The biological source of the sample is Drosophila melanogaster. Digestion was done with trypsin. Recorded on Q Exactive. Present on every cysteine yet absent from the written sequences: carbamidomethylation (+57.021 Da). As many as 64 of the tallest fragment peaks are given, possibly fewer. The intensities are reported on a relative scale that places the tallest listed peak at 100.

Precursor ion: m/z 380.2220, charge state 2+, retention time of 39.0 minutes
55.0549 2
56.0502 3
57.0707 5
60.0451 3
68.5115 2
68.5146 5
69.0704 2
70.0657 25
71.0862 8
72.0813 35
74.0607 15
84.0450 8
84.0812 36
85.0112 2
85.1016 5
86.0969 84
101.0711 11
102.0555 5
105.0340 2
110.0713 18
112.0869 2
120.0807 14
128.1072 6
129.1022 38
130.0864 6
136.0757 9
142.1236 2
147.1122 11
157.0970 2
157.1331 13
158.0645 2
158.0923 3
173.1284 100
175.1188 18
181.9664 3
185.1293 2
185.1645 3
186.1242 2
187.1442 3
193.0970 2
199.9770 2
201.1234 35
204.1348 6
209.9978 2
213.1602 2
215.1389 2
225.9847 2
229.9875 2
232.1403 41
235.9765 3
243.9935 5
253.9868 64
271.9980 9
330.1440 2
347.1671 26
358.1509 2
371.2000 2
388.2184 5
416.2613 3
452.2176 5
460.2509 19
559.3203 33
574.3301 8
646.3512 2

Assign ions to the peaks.
immonium V 72.08; a1+ 74.06; immonium L/I 86.10; immonium R-NH3 112.09; y1-NH3+ 158.09; a2+ 173.13; y1+ 175.12; internal VI-CO 185.16; b2+ 201.12; internal VI 213.16; y2+ 232.14; y3-NH3+ 330.14; y3+ 347.17; y4+ 460.25; y5+ 559.32

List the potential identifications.
1) TVVIDGR | 99%

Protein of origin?
Large ribosomal subunit protein uL13 (RpL13A, Q9VNE9), residues 8 to 14.

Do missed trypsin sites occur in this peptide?
None present.

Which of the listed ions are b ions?
b2.